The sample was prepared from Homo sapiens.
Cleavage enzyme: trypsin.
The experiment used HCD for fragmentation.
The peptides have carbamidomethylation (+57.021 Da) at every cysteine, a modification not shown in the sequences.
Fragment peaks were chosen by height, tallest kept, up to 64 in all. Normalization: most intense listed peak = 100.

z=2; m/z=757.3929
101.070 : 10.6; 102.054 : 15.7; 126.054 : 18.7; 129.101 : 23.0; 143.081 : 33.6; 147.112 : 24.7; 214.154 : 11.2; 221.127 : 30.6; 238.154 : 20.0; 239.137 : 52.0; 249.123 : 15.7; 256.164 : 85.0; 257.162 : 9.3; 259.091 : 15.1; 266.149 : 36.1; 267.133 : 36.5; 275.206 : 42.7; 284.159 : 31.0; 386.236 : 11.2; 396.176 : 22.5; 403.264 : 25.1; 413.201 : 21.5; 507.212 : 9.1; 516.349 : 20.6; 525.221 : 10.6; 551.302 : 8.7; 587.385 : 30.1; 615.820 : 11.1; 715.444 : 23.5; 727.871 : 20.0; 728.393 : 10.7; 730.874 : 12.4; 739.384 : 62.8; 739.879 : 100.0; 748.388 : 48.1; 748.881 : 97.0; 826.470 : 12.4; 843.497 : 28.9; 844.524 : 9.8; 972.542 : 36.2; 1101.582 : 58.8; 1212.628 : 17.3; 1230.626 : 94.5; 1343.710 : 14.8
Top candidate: [Acetyl]-QLEEEQQALQKK
Confidence in the match: very strong, 99%
Mods: acetylation on the N-terminus
Order not fixed by the main ion series: none
Ions assigned:
147.112 → y1
275.206 → y2
403.264 → y3
516.349 → y4
587.385 → y5
715.444 → y6
843.497 → y7
972.542 → y8
1101.582 → y9
1230.626 → y10
615.820 → y10++
1343.710 → y11
284.159 → b2
413.201 → b3
129.101 → y1-H2O
386.236 → y3-NH3
826.470 → y7-NH3
266.149 → b2-H2O
267.133 → b2-NH3
396.176 → b3-NH3
525.221 → b4-NH3
143.081 → a1
256.164 → a2
748.388 → p-H2O++
748.881 → p-NH3++
257.162 → internal-QK
259.091 → internal-EE
101.070 → imm Q
102.054 → imm E